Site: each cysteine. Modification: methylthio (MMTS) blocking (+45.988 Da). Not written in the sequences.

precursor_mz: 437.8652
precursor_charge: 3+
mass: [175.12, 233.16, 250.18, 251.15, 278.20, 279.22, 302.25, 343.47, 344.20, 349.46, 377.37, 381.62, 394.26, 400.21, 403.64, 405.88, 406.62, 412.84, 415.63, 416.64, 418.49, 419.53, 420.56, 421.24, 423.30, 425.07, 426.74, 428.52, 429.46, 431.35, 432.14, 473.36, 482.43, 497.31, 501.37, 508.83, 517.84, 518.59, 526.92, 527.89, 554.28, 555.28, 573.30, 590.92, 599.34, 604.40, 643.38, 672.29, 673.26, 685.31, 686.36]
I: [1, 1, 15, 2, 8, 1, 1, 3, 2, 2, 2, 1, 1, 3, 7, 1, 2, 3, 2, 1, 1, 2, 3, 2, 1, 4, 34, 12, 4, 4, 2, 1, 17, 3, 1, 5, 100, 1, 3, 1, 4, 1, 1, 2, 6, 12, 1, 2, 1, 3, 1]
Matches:
1) NYADSAEEEKR | confident
Modified residues: none; Chemical formula: C53H82N16O23; Theoretical neutral mass: 1310.5739 Da; Precursor mass error: -0.1 ppm; Backbone bonds with an ion: 3 of 10; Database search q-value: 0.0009; Protein's organism: Bemisia tabaci; Observed mass: 1310.574 Da; Stretches of unproven order: D4-R11
Annotated peaks: 517.84 (y9++); 482.43 (y8++); 250.18 (a2); 604.40 (b6-H2O); 278.20 (b2); 599.34 (y10++)

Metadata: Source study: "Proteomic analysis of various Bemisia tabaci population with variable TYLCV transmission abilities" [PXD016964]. Organism of origin: Bemisia tabaci. The sample: material: whole adult insects; medium: cotton seedlings. The proteins had been digested by trypsin. Data acquired on LTQ Orbitrap Velos. Low-resolution MS/MS; allow 0.5 m/z on fragment masses.